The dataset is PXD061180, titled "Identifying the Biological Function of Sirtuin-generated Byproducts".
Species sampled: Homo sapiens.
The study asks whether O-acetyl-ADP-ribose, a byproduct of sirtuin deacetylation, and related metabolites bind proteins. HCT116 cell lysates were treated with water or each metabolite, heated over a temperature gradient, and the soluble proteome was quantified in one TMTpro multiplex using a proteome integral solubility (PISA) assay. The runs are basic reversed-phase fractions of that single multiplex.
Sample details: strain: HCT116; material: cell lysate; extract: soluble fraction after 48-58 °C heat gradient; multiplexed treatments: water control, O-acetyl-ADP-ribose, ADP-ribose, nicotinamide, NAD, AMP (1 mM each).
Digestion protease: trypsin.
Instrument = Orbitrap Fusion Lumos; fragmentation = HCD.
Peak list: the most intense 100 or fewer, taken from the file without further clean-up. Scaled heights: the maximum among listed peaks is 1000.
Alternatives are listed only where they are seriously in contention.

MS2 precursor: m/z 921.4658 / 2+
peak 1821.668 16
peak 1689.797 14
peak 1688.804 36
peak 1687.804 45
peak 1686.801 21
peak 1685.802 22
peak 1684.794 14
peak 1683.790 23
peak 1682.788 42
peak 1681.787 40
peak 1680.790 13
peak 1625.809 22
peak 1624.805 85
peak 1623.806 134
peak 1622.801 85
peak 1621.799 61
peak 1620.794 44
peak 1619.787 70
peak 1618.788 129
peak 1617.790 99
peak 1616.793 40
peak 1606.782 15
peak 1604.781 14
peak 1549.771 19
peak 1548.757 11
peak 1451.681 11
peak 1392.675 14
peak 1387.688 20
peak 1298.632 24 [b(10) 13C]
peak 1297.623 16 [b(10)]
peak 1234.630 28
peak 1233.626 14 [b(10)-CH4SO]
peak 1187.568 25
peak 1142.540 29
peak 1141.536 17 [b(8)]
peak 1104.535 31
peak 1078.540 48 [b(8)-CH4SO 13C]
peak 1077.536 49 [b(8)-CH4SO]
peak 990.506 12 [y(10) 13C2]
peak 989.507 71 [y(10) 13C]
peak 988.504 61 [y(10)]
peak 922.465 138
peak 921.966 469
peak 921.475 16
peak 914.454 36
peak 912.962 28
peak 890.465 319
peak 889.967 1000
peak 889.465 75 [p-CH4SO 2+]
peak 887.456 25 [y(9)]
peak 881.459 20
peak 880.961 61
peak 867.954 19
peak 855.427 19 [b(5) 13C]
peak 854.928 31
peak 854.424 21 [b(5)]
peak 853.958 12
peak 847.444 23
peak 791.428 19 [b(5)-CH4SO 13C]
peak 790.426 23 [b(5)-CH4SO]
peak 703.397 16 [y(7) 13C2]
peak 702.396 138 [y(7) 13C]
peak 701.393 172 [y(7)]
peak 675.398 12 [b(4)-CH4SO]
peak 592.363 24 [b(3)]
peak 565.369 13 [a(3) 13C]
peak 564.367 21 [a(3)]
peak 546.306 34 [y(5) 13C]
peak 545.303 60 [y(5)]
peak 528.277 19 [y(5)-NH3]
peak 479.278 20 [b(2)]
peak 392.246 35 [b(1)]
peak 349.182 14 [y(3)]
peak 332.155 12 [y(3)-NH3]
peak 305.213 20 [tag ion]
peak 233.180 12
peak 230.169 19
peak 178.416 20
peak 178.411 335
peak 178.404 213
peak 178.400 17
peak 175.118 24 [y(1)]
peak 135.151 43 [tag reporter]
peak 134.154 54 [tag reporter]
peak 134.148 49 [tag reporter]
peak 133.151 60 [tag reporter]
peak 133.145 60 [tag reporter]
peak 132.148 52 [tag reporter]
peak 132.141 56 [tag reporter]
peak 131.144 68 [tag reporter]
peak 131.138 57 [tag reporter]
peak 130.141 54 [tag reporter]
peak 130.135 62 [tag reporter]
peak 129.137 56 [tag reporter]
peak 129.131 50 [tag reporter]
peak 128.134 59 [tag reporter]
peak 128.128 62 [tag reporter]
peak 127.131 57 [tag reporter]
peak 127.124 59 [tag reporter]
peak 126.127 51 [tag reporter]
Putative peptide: (tmtpro)-SSLM(ox)DTADGVPVSSR
Confidence in the match: secure
Modifications: a TMTpro tag on the N-terminus and oxidation on M4
Precursor error: +0.5 ppm
Source protein: Disco-interacting protein 2 homolog B (DIP2B, Q9P265)